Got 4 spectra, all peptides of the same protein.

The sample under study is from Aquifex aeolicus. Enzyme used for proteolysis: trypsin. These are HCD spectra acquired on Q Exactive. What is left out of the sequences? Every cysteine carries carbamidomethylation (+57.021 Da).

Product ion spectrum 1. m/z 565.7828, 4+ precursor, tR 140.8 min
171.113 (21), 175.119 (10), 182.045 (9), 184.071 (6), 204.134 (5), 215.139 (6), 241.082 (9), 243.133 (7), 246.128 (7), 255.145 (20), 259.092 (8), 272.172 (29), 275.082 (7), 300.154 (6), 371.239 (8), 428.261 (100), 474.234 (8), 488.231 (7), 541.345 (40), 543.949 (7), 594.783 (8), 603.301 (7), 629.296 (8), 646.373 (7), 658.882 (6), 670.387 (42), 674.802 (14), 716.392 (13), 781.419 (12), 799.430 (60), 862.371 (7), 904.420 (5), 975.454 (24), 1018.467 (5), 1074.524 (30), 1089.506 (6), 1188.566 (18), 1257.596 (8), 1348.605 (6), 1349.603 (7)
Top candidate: VAEFYHDLVNCIEELGVPR (prob. 99%)
Peak identities: 175.119 y1, 272.172 y2, 371.239 y3, 428.261 y4, 541.345 y5, 670.387 y6, 799.430 y7, 171.113 b2, 300.154 b3, 862.371 b7, 975.454 b8, 488.231 b8(2+), 1074.524 b9, 1188.566 b10, 594.783 b10(2+), 1348.605 b11, 674.802 b11(2+), 255.145 y2-NH3, 781.419 y7-H2O, 215.139 internal-IE-CO, 241.082 internal-EE-H2O, 243.133 internal-IE, 259.092 internal-EE, 275.082 internal-NC, 1349.603 b11 M+1

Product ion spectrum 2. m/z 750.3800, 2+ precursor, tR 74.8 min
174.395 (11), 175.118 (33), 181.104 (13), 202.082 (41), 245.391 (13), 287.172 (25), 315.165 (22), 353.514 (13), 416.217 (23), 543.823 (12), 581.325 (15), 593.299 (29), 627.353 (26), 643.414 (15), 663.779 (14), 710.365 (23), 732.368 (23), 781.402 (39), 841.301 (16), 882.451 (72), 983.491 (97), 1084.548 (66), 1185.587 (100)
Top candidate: SGGLTTTTAEMFKR (prob. 99%)
Peak identities: 175.118 y1, 581.325 y4, 710.365 y5, 781.402 y6, 882.451 y7, 983.491 y8, 1084.548 y9, 1185.587 y10, 593.299 y10(2+), 202.082 b3, 315.165 b4, 416.217 b5, 287.172 a4

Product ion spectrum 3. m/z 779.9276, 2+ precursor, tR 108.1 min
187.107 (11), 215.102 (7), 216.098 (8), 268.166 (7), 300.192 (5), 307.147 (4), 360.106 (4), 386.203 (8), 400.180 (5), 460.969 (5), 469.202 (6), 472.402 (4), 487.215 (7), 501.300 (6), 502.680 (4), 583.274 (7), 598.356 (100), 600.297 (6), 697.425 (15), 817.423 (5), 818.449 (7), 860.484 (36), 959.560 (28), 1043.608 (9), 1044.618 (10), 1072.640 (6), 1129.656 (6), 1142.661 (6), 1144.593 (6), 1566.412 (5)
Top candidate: DVNTGLVYVPPASVK (prob. 99%)
Peak identities: 501.300 y5, 598.356 y6, 697.425 y7, 860.484 y8, 959.560 y9, 1072.640 y10, 1129.656 y11, 215.102 b2, 487.215 b5, 600.297 b6, 469.202 b5-H2O, 583.274 b6-NH3, 187.107 a2, 216.098 internal-NT, 386.203 internal-NTGL

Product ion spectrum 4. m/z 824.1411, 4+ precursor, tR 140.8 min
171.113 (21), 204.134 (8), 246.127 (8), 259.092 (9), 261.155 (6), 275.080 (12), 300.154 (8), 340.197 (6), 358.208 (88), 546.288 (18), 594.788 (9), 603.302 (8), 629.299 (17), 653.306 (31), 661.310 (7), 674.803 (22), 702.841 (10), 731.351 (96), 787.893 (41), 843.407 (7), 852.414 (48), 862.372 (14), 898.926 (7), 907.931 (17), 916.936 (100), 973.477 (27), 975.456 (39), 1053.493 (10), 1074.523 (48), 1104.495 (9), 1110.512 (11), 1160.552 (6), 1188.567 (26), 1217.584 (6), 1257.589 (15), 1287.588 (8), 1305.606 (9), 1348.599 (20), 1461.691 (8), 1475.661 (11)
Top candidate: VAEFYHDLVNCIEELGVPRDFEDSTPGGK (prob. 99%)
Peak identities: 204.134 y2, 261.155 y3, 358.208 y4, 546.288 y6, 661.310 y7, 1305.606 y12, 653.306 y12(2+), 702.841 y13(2+), 787.893 y15(2+), 852.414 y16(2+), 973.477 y18(2+), 1053.493 y19(2+), 1110.512 y20(2+), 171.113 b2, 300.154 b3, 862.372 b7, 975.456 b8, 1074.523 b9, 1188.567 b10, 594.788 b10(2+), 1348.599 b11, 674.803 b11(2+), 1461.691 b12, 731.351 b12(2+), 916.936 b15(2+), 340.197 y4-H2O, 1287.588 y12-H2O, 843.407 y16-H2O(2+), 907.931 b15-H2O(2+), 259.092 internal-EE, 275.080 internal-NC

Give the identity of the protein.
Succinyl-CoA ligase alpha subunit (sucD1, O67729).

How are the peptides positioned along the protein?
DVNTGLVYVPPASVK (96-110), SGGLTTTTAEMFKR (190-203), VAEFYHDLVNCIEELGVPR (321-339), VAEFYHDLVNCIEELGVPRDFEDSTPGGK (321-349).

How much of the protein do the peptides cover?
16% of the protein: 58 of 368 residues.